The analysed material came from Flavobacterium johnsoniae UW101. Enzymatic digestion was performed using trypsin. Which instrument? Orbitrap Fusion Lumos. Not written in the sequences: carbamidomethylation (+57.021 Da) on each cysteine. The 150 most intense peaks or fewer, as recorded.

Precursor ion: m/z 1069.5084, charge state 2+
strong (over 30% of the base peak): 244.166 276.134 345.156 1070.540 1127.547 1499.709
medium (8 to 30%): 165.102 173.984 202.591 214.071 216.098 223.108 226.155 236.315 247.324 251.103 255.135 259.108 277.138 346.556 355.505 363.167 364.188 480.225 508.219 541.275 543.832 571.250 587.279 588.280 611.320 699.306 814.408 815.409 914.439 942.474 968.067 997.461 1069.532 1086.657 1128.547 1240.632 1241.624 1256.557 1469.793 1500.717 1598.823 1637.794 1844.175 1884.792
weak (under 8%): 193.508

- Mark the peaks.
  244.166: y(2) +PK
587.279: y(5) +NND
814.408: y(7) +NI
942.474: y(8) +Q
1127.547: y(10) +GQ
1240.632: y(11) +I
1499.709: y(14) +GSD
276.134: b(2) +FQ
363.167: b(3) +S
226.155: y(2)-H2O
259.108: b(2)-NH3
345.156: b(3)-H2O
508.219: b(4)-H2O
216.098: internal-QS
223.108: internal-SY-CO
251.103: internal-SY
364.188: internal-SYL
277.138: b(2) M+1
588.280: y(5) M+1
815.409: y(7) M+1
1128.547: y(10) M+1
1500.717: y(14) M+1

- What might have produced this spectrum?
    FQSYLGSDIGQQNINNDPK, probability 0.99

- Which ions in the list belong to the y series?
  y2, y5, y7, y8, y10, y11 and y14.

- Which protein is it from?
  Hypothetical lipoprotein (Fjoh_4529, A5FB94), residues 76 to 94.

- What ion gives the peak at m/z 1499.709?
  At m/z 1499.709: y(14), corresponding to the last 14 residues (GSDIGQQNINNDPK), charge 1+.